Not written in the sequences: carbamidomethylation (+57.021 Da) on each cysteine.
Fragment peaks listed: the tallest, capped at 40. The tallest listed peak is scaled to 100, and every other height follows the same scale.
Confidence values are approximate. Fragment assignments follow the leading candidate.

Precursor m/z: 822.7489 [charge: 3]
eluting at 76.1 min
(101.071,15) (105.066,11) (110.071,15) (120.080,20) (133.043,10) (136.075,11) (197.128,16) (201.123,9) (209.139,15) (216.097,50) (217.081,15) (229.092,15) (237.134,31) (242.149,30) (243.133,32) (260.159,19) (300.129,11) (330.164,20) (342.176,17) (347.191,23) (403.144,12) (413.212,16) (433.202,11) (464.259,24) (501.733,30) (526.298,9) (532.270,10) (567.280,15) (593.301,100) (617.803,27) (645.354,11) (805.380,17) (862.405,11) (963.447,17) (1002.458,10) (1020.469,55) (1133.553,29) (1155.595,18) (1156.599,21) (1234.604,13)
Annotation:
- 260.159: y2 +QL
- 347.191: y3 +S
- 237.134: b2 +HV
- 464.259: b4 +NI
- 593.301: b5 +E
- 805.380: b7 +PD
- 862.405: b8 +G
- 963.447: b9 +T
- 1020.469: b10 +G
- 1133.553: b11 +L
- 567.280: b11^2
- 1234.604: b12 +T
- 617.803: b12^2
- 242.149: y2-H2O
- 243.133: y2-NH3
- 330.164: y3-NH3
- 1002.458: b10-H2O
- 501.733: b10-H2O^2
- 209.139: a2
- 201.123: int(SL)
- 216.097: int(SQ)
- 229.092: int(NN)
- 300.129: int(ANN)
- 342.176: int(NNI)
- 413.212: int(LANN)
- 101.071: imm Q
- 110.071: imm H
- 133.043: imm C(cam)
Peptide call: HVNIEPDGTGLTCSLANNILSQL
Reliability: 0.99
Modified residues: only the fixed ones
Formula: C104H172N30O37S
Mass error: +1.1 ppm
Intensity explained: 80%
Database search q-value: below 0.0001
Protein: Peroxiredoxin-5 (LOC116306146, A0A6P8J1R1)
Position in protein: 170-192
Observed mass: 2465.225 Da
Order not shown by the fragments: H1-V2, N3-I4, P6-D7, C13-L20, Q22-L23

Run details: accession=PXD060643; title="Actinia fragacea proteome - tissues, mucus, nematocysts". The specimen is from Actinia fragacea. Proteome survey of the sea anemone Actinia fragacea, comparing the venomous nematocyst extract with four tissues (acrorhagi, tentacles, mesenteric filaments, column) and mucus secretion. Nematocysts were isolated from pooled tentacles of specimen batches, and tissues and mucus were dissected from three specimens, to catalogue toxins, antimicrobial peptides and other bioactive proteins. Sample details: material: nematocysts; extract: SDT buffer protein extract, trypsin digest. Proteins were cut into peptides with trypsin. Acquired on Q Exactive HF.